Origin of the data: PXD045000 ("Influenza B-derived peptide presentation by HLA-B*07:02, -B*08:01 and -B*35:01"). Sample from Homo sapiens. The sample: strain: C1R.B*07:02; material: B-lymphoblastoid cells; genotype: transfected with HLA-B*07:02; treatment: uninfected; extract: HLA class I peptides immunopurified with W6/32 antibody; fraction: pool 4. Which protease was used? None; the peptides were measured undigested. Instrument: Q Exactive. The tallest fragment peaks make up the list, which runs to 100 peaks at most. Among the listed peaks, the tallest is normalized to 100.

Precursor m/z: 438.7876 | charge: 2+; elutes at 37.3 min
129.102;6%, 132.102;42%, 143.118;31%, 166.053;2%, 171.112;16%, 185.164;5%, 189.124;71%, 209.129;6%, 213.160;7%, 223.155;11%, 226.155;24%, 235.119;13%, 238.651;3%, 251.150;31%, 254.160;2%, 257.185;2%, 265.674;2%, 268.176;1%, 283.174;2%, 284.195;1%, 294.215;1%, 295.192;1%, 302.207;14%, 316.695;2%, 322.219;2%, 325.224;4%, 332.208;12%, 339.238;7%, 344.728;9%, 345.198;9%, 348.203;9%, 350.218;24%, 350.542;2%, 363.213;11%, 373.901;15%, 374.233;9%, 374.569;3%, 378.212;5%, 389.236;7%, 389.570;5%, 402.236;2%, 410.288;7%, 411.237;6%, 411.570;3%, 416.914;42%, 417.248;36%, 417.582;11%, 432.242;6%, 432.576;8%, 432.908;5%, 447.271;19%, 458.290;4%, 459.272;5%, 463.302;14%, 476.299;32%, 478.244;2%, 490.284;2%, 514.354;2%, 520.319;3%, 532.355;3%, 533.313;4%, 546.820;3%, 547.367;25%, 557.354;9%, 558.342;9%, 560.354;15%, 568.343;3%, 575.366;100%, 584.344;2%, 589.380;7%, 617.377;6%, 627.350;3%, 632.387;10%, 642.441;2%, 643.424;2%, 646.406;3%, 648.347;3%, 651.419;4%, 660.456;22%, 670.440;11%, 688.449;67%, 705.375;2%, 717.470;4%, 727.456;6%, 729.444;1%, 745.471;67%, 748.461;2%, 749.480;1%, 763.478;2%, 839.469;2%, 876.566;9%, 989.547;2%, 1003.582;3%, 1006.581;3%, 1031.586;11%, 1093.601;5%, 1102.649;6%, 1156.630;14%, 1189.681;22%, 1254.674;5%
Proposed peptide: KPHLVLGL 0.99
Molecular formula: C42H73N11O9
Theoretical neutral mass: 875.5593 Da
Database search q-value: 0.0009
Precursor neutral mass: 875.561 Da
Residues the ladder does not order: none
Assigned peaks: 132.10 is y_1+, 189.12 is y_2+, 302.21 is y_3+, 514.35 is y_5+, 651.42 is y_6+, 748.46 is y_7+, 226.16 is b_2+, 363.21 is b_3+, 476.30 is b_4+, 238.65 is b_4++, 575.37 is b_5+, 688.45 is b_6+, 344.73 is b_6++, 745.47 is b_7+, 171.11 is y_2-H2O+, 284.20 is y_3-H2O+, 209.13 is b_2-NH3+, 345.20 is b_3-H2O+, 458.29 is b_4-H2O+, 459.27 is b_4-NH3+, 557.35 is b_5-H2O+, 558.34 is b_5-NH3+, 670.44 is b_6-H2O+, 727.46 is b_7-H2O+, 547.37 is a_5+, 660.46 is a_6+, 876.57 is precursor+, 185.16 is LV-CO internal, 213.16 is LV internal, 223.16 is HL-CO internal, 235.12 is PH internal, 251.15 is HL internal, 348.20 is PHL internal, 350.22 is HLV internal, 447.27 is PHLV internal, 463.30 is HLVL internal, 560.35 is PHLVL internal, 617.38 is PHLVLG internal